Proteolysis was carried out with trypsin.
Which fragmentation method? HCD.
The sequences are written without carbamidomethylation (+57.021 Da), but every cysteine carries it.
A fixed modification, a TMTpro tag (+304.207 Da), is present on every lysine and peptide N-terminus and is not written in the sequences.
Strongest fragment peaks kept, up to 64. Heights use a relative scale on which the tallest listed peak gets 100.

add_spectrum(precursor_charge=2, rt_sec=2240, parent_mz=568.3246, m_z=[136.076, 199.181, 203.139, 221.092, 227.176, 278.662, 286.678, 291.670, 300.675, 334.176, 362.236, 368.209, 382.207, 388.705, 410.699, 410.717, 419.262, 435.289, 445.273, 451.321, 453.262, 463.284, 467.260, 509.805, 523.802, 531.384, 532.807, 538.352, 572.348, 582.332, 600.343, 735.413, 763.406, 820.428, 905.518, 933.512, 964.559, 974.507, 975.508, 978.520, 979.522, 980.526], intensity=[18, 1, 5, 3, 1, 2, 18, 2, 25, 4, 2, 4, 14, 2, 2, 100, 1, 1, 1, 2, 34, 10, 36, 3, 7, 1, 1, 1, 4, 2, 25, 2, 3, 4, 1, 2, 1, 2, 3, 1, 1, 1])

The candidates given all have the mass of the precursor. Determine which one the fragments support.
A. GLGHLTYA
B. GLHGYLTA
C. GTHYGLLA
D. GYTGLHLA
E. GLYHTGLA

GTHYGLLA, labeled C.

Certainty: confident, 99%
Annotation: [(410.717, "b5(2+)"), (467.260, "b6(2+)"), (600.343, "b3"), (136.076, "Imm-Y"), (382.207, "b4(2+)"), (463.284, "b2"), (523.802, "b7(2+)"), (203.139, "y2"), (572.348, "a3"), (820.428, "b5"), (334.176, "int YGL"), (221.092, "int YG"), (763.406, "b4"), (933.512, "b6"), (582.332, "b3-H2O"), (362.236, "b1"), (735.413, "a4"), (905.518, "a6"), (199.181, "int LL-CO"), (227.176, "int LL"), (445.273, "b2-H2O"), (435.289, "a2")]